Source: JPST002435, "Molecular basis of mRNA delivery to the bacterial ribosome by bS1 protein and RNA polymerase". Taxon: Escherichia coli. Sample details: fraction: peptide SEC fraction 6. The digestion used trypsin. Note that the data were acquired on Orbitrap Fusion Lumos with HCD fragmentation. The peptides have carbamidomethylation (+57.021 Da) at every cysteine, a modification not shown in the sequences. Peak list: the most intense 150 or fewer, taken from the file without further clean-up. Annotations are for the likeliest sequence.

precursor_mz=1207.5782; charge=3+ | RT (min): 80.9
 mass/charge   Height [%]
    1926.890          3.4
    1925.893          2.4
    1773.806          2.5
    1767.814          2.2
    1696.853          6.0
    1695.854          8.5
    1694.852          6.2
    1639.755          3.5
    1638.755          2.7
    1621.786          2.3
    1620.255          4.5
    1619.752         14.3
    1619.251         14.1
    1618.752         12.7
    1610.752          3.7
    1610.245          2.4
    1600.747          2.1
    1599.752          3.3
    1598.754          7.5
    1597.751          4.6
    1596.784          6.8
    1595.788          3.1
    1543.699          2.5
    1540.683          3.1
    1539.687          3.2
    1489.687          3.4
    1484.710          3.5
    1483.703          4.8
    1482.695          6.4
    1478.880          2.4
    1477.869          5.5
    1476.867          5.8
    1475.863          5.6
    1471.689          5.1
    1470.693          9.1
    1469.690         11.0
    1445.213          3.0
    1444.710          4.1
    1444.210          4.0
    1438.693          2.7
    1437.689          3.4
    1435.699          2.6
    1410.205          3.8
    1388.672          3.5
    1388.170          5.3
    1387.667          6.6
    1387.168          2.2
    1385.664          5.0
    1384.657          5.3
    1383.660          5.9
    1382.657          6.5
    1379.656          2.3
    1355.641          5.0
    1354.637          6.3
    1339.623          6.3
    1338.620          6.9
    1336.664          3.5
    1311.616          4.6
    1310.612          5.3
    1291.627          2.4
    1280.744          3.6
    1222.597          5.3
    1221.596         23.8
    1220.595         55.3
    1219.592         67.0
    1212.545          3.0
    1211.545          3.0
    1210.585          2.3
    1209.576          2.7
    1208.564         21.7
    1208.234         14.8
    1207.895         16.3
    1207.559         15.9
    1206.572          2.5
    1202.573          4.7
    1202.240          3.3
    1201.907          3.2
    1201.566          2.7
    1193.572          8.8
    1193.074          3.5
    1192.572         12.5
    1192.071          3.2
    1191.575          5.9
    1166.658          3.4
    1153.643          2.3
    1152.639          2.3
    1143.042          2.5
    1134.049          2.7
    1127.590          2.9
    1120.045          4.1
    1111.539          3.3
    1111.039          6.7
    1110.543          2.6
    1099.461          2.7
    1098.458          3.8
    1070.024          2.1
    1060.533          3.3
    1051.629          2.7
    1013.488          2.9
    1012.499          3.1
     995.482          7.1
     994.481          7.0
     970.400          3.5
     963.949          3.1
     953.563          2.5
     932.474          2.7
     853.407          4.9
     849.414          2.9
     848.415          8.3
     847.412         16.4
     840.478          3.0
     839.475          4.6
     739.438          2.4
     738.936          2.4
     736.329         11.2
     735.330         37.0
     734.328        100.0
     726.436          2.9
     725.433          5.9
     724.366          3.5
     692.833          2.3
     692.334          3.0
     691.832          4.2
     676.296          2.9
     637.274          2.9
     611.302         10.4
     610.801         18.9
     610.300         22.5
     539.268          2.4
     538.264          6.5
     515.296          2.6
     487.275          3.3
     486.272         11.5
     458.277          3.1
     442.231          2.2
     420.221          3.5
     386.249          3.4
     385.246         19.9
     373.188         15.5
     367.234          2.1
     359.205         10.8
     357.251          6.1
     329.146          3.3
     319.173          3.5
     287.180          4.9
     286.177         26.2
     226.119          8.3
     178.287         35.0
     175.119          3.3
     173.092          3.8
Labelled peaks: 173.092 -> b2 | 175.119 -> y1 | 226.119 -> internal PQ | 286.177 -> b3 | 287.180 -> b3 M+1 | 319.173 -> y3 | 329.146 -> internal AEQ | 357.251 -> a4 | 367.234 -> b4-H2O | 373.188 -> internal PQF | 385.246 -> b4 | 386.249 -> b4 M+1 | 420.221 -> y4 | 486.272 -> internal PQFL | 487.275 -> internal PQFL M+1 | 610.300 -> y11++ | 610.801 -> y11++ M+1 | 611.302 -> y11++ M+2 | 637.274 -> y6 | 676.296 -> internal PYSAEQ | 691.832 -> y12++ | 692.334 -> y12++ M+1 | 692.833 -> y12++ M+2 | 734.328 -> y7 | 735.330 -> y7 M+1 | 736.329 -> y7 M+2 | 847.412 -> y8 | 848.415 -> y8 M+1 | 849.414 -> y8 M+2 | 932.474 -> b9 | 994.481 -> y9 | 995.482 -> y9 M+1 | 1060.533 -> b10 | 1070.024 -> y19++ | 1134.049 -> y20++ | 1191.575 -> b11 | 1201.566 -> precursor-H2O+++ | 1201.907 -> precursor-H2O+++ M+1 | 1202.240 -> precursor-H2O+++ M+2 | 1202.573 -> precursor-H2O+++ M+3 | 1219.592 -> y11 | 1220.595 -> y11 M+1 | 1221.596 -> y11 M+2 | 1222.597 -> y11 M+3 | 1354.637 -> b12 | 1355.641 -> b12 M+1 | 1382.657 -> y12 | 1383.660 -> y12 M+1 | 1384.657 -> y12 M+2 | 1385.664 -> y12 M+3 | 1469.690 -> y13 | 1470.693 -> y13 M+1 | 1471.689 -> y13 M+2 | 1482.695 -> b13 | 1483.703 -> b13 M+1 | 1484.710 -> b13 M+2 | 1595.788 -> b14 | 1597.751 -> y14 | 1598.754 -> y14 M+1 | 1599.752 -> y14 M+2 | 1600.747 -> y14 M+3 | 1618.752 -> y28++ | 1619.251 -> y28++ M+1 | 1619.752 -> y28++ M+2 | 1620.255 -> y28++ M+3 | 1694.852 -> b15 | 1695.854 -> b15 M+1 | 1696.853 -> b15 M+2
Suggested sequence: TALVPYSAEQMYQLVN(deam)DVQSYPQFLPGCTGSR
Confidence: 85%
Next best: TALVPYSAEQMYQLVNDVQ(deam)SYPQFLPGCTGSR (prob. 5%)
These differ only in where the modification sits.
Calculated monoisotopic mass: 3619.6963 Da; Precursor error: +4.5 ppm; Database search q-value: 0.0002; Source protein: Ribosome association toxin RatA (ratA, P0AGL5); Protein's organism: Escherichia coli; Residues whose order the peaks leave open: T1-A2, P5-E9, N16-V18, P22-Q23, G27-C28, G30-S31